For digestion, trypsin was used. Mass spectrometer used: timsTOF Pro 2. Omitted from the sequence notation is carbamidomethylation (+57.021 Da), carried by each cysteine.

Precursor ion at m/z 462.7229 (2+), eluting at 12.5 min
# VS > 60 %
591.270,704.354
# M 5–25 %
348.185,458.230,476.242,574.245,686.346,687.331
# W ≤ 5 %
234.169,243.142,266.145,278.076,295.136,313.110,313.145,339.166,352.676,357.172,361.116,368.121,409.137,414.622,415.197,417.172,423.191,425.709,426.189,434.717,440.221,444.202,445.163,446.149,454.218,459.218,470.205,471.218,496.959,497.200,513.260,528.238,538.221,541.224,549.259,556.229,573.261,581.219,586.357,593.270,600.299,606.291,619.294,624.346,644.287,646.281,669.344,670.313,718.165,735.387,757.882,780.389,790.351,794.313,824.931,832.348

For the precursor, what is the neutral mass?
923.431 Da [(m/z − 1.00728) × 2].

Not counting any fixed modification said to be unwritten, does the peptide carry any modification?
Modifications to report: none.

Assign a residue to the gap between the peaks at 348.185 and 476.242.
Observed difference: 128.057. Matching residue: glutamine (Q). Residue mass: 128.059.

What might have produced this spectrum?
GYLDQSNK 99%

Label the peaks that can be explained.
704.354: y_6, 591.270: y_5, 476.242: y_4, 348.185: y_3, 686.346: y_6-H2O, 458.230: y_4-H2O, 687.331: y_6-NH3, 574.245: y_5-NH3, 459.218: y_4-NH3, 352.676: y_6++, 243.142: y_2-H2O, 357.172: internal LDQ, 573.261: y_5-H2O, 454.218: parent-NH3++, 444.202: internal LDQS, 646.281: b_6-H2O, 445.163: internal DQSN

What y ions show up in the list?
y3, y4, y5 and y6.

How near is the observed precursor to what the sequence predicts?
By calculation the m/z is 462.7247, which means an error of -3.9 ppm.